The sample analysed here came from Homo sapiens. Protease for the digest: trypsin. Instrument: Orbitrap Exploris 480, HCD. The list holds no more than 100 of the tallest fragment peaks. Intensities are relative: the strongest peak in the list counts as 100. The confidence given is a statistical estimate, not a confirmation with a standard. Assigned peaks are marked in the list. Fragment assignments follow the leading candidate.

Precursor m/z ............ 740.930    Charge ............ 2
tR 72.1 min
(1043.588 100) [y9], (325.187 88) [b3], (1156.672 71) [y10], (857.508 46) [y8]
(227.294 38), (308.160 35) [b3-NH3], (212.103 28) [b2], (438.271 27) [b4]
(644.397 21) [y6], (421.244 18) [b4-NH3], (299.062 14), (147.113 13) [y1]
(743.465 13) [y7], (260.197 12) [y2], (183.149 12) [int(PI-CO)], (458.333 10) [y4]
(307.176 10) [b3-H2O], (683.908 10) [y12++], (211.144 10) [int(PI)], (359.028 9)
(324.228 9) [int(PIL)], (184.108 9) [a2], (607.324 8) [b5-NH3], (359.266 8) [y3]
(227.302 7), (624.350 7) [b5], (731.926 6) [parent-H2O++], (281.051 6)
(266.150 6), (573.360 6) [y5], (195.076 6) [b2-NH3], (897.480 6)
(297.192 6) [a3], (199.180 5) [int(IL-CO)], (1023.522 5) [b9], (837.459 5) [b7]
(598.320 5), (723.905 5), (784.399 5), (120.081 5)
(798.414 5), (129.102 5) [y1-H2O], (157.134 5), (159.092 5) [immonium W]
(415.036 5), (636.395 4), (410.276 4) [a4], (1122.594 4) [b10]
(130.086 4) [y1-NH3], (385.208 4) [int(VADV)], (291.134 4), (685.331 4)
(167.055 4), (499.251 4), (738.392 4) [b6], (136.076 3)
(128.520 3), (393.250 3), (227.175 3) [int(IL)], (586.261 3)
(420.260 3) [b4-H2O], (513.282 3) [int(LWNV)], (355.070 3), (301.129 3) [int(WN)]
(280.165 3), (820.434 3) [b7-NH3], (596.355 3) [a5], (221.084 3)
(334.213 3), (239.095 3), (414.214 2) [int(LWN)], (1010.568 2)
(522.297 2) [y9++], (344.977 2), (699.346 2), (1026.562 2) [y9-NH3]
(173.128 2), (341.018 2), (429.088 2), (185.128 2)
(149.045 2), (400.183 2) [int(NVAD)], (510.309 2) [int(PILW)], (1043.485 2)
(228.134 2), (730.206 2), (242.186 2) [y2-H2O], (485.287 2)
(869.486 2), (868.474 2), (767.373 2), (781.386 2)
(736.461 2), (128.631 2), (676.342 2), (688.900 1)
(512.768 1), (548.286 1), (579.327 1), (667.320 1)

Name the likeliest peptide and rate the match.
NPILWNVADVVIK (firm, 99%)

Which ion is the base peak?
mz=1043.588; ion=y9; description=the last 9 residues (WNVADVVIK), charge 1+

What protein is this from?
Dolichyl-diphosphooligosaccharide--protein glycosyltransferase subunit 2 (RPN2, P04844), residues 492 to 504.

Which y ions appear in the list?
y1, y2, y3, y4, y5, y6, y7, y8, y9, y10 and y12.

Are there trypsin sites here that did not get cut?
None.